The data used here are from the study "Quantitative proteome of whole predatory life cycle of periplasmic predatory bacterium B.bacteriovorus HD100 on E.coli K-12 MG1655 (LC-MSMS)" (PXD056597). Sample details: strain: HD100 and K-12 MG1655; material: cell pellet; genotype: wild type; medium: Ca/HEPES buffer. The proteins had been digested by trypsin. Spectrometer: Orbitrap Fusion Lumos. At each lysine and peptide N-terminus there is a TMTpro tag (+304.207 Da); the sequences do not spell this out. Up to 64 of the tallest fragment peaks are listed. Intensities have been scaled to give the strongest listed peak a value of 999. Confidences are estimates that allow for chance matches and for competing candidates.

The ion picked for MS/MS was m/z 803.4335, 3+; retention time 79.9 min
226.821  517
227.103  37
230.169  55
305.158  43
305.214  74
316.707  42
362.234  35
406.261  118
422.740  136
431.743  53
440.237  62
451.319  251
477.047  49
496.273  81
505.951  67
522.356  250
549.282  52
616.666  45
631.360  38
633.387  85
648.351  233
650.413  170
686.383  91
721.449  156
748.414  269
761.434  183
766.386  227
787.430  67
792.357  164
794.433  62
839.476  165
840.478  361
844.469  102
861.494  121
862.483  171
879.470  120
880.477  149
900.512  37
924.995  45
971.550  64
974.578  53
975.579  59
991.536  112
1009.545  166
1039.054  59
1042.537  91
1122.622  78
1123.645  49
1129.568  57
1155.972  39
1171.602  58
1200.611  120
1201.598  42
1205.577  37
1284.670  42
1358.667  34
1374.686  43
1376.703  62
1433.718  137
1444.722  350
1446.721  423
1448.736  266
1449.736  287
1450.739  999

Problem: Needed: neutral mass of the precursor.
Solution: Subtract 1.00728 from the m/z and multiply the result by 3: 2407.279 Da.

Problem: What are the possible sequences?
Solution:
* DEVITFISNSNYAQAK, secure, 99%

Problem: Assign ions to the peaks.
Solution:
cleaved tag: 305.21
y1: 451.32
y2: 522.36
b2: 549.28
y3-NH3: 633.39
b3: 648.35
y3: 650.41
y4: 721.45
b4: 761.43
b5-H2O: 844.47
b5: 862.48
b6-H2O: 991.54
b6: 1009.55
b7: 1122.62
Probable second peptide in the scan: TASSDLYQLFR (2+, m/z 802.93): b5 766.39, y6 839.48, b6 879.47, b7 1042.54